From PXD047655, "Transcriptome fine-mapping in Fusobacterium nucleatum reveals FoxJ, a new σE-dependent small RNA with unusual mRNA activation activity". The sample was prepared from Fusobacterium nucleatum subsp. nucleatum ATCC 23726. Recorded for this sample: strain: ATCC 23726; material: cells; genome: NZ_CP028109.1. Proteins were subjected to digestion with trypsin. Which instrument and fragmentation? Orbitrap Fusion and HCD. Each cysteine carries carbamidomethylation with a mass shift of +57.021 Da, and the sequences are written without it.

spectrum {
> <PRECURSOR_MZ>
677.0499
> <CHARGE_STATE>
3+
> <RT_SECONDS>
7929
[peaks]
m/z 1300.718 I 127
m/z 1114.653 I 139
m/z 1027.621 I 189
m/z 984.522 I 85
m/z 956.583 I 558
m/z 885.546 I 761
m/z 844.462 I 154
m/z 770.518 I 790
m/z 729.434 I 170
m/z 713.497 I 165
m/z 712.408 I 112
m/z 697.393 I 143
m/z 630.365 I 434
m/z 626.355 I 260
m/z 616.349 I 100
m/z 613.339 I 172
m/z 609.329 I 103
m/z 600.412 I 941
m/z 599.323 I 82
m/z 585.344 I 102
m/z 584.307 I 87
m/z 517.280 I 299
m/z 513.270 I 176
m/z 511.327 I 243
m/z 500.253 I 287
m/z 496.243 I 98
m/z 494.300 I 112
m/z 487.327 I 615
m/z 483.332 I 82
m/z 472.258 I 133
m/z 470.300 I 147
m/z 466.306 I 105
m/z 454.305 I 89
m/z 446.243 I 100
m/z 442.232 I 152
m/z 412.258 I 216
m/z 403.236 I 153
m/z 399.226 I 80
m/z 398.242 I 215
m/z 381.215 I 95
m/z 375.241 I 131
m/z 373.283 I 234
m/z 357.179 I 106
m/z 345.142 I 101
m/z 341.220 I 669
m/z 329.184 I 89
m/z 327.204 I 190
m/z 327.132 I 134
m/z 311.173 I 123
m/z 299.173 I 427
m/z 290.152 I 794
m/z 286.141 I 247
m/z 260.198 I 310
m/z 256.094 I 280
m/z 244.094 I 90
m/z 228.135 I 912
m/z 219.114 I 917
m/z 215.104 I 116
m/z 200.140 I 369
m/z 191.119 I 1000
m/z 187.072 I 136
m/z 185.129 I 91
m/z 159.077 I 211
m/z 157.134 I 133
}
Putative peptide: AFAINLVDASAADGIINLLK
Match confidence: 99%
Not ruled out: n/a
PTMs: none; Precursor mass error: +1.1 ppm; Matched intensity: 85%; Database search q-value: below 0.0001; Protein match: D-galactose/methyl-galactoside binding periplasmic protein MglB (mglB, D5RD12); Protein positions: 97-116; Protein's organism: Fusobacterium nucleatum; Observed mass: 2028.128 Da
Annotated peaks:
mz,ion
191.12,a2
600.41,y5
219.11,b2
228.14,internal IN
290.15,b3
770.52,y7
885.55,y8
341.22,internal INL
487.33,y4
956.58,y9
630.37,b6
299.17,internal AIN
200.14,internal IN-28
260.20,y2
517.28,b5
500.25,b5-17
286.14,internal VDA
373.28,y3
412.26,internal AINL
398.24,internal GIIN
159.08,internal AS
327.20,internal NLV
1027.62,y10
613.34,b6-17
729.43,b7
713.50,y6
844.46,b8
403.24,b4
442.23,internal NLVD
470.30,y4-17
1114.65,y11
187.07,internal DA
157.13,internal AI-28
375.24,a4
1300.72,y13
215.10,internal VD
712.41,b7-17
357.18,internal ADGI
345.14,internal DASA
446.24,internal FAIN
185.13,internal AI
244.09,internal ADG
454.31,internal IINL
984.52,b10-18
399.23,internal LVDA